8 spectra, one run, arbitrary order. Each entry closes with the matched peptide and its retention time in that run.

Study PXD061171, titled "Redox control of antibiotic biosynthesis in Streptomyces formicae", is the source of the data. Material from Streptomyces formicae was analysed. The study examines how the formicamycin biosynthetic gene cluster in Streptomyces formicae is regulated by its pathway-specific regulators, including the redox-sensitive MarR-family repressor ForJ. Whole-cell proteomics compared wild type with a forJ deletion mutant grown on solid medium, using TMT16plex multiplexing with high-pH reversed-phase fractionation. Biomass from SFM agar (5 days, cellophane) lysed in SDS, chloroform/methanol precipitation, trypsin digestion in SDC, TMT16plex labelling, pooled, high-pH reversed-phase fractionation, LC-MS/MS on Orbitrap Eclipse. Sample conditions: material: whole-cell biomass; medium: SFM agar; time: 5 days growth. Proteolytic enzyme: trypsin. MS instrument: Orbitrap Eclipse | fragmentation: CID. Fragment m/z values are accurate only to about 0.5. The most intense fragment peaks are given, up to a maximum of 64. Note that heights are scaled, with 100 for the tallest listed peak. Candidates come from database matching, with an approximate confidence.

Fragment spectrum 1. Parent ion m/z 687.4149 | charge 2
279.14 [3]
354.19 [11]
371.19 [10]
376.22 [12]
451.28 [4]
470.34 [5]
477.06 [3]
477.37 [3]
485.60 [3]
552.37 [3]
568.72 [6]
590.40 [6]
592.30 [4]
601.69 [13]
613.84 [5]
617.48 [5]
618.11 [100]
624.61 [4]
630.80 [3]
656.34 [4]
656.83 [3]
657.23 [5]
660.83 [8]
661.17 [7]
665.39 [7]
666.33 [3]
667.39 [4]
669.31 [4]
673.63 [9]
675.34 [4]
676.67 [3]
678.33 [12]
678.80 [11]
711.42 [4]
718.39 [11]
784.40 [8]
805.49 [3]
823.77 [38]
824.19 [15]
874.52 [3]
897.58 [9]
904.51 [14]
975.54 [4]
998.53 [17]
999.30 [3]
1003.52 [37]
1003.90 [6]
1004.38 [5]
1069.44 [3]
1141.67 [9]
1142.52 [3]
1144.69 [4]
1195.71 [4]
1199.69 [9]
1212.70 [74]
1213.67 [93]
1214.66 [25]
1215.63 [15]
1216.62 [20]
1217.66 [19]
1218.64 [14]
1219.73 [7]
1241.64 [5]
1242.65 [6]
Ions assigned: 1003.52 b6, 998.53 y8, 904.51 b5, 678.33 prec-H2O++, 376.22 b1, 718.39 b4, 354.19 y3-NH3, 371.19 y3, 1199.69 b8, 897.58 y7, 784.40 y6, 590.40 b3, 470.34 y4, 656.34 y5, 975.54 a6, 477.37 b2
Proposed peptide: [TMTpro]-ATLQWVPVR
How sure: secure, 99%
Not ruled out: none in contention
tR = 76.5 min

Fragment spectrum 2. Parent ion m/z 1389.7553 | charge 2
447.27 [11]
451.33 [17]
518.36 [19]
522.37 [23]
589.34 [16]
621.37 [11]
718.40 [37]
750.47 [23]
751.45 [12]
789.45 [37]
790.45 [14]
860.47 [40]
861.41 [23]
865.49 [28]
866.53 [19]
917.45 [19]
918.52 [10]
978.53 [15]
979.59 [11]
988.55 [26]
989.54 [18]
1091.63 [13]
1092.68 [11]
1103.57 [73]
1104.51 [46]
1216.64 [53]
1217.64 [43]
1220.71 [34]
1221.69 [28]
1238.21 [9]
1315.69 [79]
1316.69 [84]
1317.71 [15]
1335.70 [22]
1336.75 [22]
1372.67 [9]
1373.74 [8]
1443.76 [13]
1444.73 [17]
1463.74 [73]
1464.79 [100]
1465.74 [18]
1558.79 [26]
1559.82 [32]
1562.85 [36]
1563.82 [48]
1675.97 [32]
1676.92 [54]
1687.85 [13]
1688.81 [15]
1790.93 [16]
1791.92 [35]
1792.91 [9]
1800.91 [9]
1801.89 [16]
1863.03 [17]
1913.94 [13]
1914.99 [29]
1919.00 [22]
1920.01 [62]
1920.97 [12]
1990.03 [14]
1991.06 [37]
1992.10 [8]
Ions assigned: 1315.69 b12, 1103.57 b10, 1463.74 y11, 1216.64 b11, 1104.51 b10 isotope, 1217.64 b11 isotope, 860.47 b7, 718.40 b5, 789.45 b6, 1562.85 y12, 1220.71 y8, 1675.97 y13, 1559.82 b15 isotope, 865.49 y5, 1221.69 y8 isotope, 988.55 b9, 1558.79 b15, 522.37 y2, 750.47 y4, 861.41 b7 isotope, 1335.70 y9, 1336.75 y9 isotope, 1919.00 y16, 518.36 b3, 866.53 y5 isotope, 917.45 b8, 989.54 b9 isotope, 451.33 y1, 1790.93 y14, 589.34 b4, 1688.81 b16 isotope, 978.53 y6, 1990.03 y17, 790.45 b6 isotope, 1091.63 y7, 1687.85 b16, 1443.76 b14, 1913.94 b18, 751.45 y4 isotope, 1092.68 y7 isotope, 979.59 y6 isotope, 621.37 y3, 447.27 b2, 918.52 b8 isotope, 1372.67 b13, 1800.91 b17, 1373.74 b13 isotope
Proposed peptide: [TMTpro]-AAAAEAAGADIVGADELIDEVAK[TMTpro]
How sure: secure, 99%
Not ruled out: none in contention
tR = 97.2 min

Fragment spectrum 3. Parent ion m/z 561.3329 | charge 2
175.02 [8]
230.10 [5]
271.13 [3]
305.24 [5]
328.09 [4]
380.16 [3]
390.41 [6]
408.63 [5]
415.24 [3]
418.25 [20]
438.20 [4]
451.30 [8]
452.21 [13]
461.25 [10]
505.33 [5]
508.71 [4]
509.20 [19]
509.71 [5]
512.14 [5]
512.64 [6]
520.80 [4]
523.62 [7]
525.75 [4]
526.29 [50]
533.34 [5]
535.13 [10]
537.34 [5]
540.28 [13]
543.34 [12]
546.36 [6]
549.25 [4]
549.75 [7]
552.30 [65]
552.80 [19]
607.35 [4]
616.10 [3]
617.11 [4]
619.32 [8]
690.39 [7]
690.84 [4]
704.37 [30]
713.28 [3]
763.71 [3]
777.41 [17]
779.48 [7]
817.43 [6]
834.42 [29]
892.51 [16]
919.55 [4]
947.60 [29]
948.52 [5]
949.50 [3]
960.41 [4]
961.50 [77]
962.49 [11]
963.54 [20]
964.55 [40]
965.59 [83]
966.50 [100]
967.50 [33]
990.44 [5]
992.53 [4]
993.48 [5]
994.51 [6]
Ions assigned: 552.30 prec-H2O++, 704.37 y7, 834.42 b6, 947.60 b7, 418.25 b1, 777.41 b5, 175.02 y1, 619.32 b3, 690.39 b4, 390.41 a1, 817.43 b6-NH3, 948.52 b7 isotope, 505.33 b2, 328.09 y3-NH3, 919.55 a7, 415.24 y4-NH3, 271.13 y2-NH3
Proposed peptide: [TMTpro]-LSNASGIR
How sure: secure, 99%
Not ruled out: none in contention
tR = 48.4 min

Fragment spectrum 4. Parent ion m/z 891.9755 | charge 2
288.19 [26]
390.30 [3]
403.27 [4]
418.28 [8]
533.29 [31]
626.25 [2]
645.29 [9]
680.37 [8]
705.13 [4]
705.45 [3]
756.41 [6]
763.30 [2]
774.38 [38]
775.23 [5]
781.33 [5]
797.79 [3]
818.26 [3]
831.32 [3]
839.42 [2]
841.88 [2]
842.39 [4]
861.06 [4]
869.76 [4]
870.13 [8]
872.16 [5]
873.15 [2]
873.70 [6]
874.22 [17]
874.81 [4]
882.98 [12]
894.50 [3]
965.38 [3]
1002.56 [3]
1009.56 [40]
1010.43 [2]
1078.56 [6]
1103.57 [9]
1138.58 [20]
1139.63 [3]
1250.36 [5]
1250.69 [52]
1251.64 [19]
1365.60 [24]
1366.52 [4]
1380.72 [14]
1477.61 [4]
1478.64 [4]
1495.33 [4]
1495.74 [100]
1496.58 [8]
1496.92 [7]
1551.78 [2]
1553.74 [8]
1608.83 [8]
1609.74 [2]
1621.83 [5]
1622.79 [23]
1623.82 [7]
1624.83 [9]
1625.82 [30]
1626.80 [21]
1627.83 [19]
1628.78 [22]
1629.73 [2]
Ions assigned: 1495.74 b10, 1250.69 y10, 1009.56 b6, 774.38 y6, 533.29 b2, 288.19 y2, 1365.60 y11, 1138.58 b7, 1380.72 b9, 882.98 prec-H2O++, 645.29 y5, 1103.57 y9, 1608.83 b11, 680.37 b3, 418.28 b1, 1496.58 b10 isotope, 756.41 y6-H2O, 781.33 b4, 775.23 y6 isotope, 1366.52 y11 isotope, 403.27 y3, 1002.56 y8, 390.30 a1, 894.50 b5, 1139.63 b7 isotope, 763.30 b4-H2O, 1609.74 b11 isotope, 1010.43 b6 isotope
Proposed peptide: [TMTpro]-LDFTLDEIEDLR
How sure: secure, 99%
Not ruled out: none in contention
tR = 98.6 min

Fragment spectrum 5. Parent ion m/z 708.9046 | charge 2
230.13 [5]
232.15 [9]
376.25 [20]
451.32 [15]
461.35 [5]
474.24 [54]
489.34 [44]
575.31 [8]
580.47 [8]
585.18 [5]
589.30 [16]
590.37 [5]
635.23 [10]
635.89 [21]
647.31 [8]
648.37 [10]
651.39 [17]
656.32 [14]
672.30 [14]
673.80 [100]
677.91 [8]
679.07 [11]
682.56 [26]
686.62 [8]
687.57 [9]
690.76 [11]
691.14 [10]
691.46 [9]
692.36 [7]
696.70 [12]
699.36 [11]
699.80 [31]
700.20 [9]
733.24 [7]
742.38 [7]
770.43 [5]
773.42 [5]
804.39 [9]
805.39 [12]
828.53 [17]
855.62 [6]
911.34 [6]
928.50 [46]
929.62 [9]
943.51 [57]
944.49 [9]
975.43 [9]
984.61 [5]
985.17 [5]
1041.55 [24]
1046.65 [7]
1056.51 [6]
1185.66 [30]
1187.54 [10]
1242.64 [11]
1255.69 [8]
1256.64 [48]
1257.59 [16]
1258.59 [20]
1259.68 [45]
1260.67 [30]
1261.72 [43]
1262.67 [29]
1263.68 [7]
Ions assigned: 943.51 b6, 474.24 y4, 928.50 y8, 489.34 b2, 699.80 prec-H2O++, 1185.66 b8, 1041.55 y9, 376.25 b1, 828.53 b5, 589.30 y5, 1242.64 b9, 699.36 b4, 929.62 y8 isotope, 232.15 y2, 944.49 b6 isotope, 1056.51 b7, 590.37 y5 isotope, 461.35 a2
Proposed peptide: [TMTpro]-ALPLEDLEGR
How sure: secure, 99%
Not ruled out: none in contention
tR = 76.8 min

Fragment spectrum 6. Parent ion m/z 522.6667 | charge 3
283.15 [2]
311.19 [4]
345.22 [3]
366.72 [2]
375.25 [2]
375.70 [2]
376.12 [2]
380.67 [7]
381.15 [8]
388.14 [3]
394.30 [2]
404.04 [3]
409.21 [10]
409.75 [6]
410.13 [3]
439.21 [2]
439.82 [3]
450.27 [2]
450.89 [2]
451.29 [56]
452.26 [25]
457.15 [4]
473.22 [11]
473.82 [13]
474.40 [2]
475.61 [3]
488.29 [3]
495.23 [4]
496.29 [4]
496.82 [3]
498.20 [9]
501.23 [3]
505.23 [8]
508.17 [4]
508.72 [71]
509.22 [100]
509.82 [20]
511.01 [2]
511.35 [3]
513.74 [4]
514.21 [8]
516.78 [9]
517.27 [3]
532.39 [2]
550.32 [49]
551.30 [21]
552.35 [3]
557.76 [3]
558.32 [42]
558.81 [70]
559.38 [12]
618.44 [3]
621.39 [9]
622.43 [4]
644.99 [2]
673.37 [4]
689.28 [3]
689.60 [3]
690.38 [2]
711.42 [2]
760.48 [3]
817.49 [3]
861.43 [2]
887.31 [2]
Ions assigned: 509.22 b8++, 558.81 b9++, 451.29 y1, 550.32 y2, 551.30 y2 isotope, 473.22 b7++, 409.21 b6++, 621.39 y3, 516.78 prec-H2O+++, 622.43 y3 isotope, 817.49 b6, 760.48 b5, 618.44 b3, 689.28 b4
Proposed peptide: [TMTpro]-TLVAAGQAVK[TMTpro]
How sure: secure, 99%
Not ruled out: none in contention
tR = 62.2 min

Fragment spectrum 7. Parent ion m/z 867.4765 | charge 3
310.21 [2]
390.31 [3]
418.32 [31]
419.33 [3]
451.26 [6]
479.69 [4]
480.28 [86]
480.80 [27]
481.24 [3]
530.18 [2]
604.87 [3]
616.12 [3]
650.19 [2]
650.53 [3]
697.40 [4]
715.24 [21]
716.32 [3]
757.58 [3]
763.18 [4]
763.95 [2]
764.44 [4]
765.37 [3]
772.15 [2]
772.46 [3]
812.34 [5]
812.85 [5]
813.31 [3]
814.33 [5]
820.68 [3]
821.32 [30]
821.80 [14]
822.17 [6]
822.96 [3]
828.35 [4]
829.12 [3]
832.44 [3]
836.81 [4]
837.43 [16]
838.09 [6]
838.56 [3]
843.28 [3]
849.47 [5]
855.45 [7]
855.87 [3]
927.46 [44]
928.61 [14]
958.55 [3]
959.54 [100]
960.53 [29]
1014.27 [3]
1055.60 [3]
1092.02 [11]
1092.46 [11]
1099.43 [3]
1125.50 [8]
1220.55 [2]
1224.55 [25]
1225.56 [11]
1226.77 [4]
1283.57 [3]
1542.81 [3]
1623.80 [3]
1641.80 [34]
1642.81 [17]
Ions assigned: 959.54 y6, 480.28 y6++, 927.46 b7, 1641.80 b15, 418.32 b1, 821.32 b15++, 960.53 y6 isotope, 1642.81 b15 isotope, 837.43 y14++, 928.61 b7 isotope, 1092.02 y20++, 1125.50 b9, 451.26 y1, 812.34 b15-H2O++, 814.33 b6, 604.87 b10-H2O++, 1542.81 b14, 419.33 b1 isotope, 1623.80 b15-H2O, 757.58 b5, 390.31 a1, 1283.57 b11
Proposed peptide: [TMTpro]-IPGGQGLPTTGSGDVPPDAQK[TMTpro]
How sure: secure, 99%
Not ruled out: none in contention
tR = 66.9 min

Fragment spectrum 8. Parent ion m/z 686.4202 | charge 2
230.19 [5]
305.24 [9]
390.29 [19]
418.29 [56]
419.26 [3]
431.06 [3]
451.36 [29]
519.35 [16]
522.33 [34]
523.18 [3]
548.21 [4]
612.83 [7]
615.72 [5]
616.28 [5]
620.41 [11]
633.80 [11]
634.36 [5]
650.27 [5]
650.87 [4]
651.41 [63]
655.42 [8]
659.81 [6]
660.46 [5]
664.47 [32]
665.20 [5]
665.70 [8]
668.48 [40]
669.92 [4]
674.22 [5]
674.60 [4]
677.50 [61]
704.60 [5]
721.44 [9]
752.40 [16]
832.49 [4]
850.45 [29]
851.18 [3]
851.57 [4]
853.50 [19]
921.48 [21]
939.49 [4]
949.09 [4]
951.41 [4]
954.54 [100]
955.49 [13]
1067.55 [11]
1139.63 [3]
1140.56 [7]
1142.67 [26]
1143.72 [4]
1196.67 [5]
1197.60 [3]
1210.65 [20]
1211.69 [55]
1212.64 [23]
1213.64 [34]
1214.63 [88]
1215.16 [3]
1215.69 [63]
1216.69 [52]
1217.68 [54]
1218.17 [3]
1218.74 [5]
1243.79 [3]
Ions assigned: 954.54 y6, 651.41 y3, 677.50 prec-H2O++, 418.29 b1, 522.33 y2, 850.45 b5, 451.36 y1, 921.48 b6, 853.50 y5, 390.29 a1, 752.40 y4, 519.35 b2, 955.49 y6 isotope, 620.41 b3, 721.44 b4, 634.36 y3-NH3, 832.49 b5-H2O, 523.18 y2 isotope, 419.26 b1 isotope
Proposed peptide: [TMTpro]-ITTTEAK[TMTpro]
How sure: secure, 99%
Not ruled out: none in contention
tR = 51.3 min